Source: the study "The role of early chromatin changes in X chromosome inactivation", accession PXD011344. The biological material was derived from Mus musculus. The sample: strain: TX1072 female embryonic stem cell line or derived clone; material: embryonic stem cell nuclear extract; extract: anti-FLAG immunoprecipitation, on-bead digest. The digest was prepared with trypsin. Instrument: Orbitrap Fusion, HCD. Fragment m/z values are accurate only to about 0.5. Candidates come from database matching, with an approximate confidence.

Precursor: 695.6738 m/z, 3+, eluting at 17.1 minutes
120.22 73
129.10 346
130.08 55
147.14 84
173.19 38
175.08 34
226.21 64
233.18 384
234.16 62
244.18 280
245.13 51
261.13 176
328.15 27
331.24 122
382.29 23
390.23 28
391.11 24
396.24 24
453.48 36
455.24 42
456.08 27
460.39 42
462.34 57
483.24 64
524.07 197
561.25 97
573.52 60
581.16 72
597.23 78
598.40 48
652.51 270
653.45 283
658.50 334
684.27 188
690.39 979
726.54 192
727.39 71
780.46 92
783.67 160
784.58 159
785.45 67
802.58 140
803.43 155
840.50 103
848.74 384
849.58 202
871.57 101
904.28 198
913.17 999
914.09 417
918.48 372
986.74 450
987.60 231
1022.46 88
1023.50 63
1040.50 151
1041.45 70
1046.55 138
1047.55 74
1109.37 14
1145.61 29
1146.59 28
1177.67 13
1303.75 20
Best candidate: LFEEDEREKEQFCVRK
Assignment confidence: confident
Elemental formula: C90H141N25O30S | Theoretical neutral mass: 2083.9997 Da | Share of listed intensity explained: 42% | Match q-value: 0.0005 | Stretches of unproven order: E6-R7, E8-K9, F12-R15
Annotated peaks: 120.22 imm. F, 129.10 y1-H2O, 147.14 y1, 233.18 a2, 261.13 b2, 390.23 b3, 455.24 y7++, 460.39 b7++, 652.51 y5, 653.45 b10++, 726.54 y11++, 780.46 y6, 783.67 y12++, 848.74 y13++, 904.28 y14-H2O++ or y14-NH3++, 913.17 y14++, 986.74 y15++